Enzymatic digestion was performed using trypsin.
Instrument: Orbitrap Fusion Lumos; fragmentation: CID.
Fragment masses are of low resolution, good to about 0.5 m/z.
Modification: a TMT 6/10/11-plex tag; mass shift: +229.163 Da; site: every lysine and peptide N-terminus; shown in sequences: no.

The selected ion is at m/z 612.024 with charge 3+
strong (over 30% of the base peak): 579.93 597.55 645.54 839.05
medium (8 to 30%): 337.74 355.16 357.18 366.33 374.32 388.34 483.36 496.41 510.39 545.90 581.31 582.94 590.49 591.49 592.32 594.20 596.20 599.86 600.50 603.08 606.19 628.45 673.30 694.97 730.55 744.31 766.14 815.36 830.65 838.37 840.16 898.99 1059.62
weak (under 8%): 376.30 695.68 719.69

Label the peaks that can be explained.
645.54,b8++
730.55,b10++
606.19,prec-H2O+++
545.90,b6++
830.65,b12++
357.18,y3-H2O
510.39,b5++
388.34,b3++
694.97,b9++
1059.62,y10
766.14,b11++
815.36,y8
673.30,y6
744.31,y7

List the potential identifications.
* KSTPFAAQVAAER (prob. 99%)

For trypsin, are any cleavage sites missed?
Cleavage did not occur after K1; the total is 1.

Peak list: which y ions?
y6, y7, y8 and y10.

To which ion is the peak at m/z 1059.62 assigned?
Identity of m/z 1059.62: y10 - the last 10 residues (PFAAQVAAER), charge 1+.

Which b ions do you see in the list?
b3, b5, b6, b8, b9, b10, b11 and b12.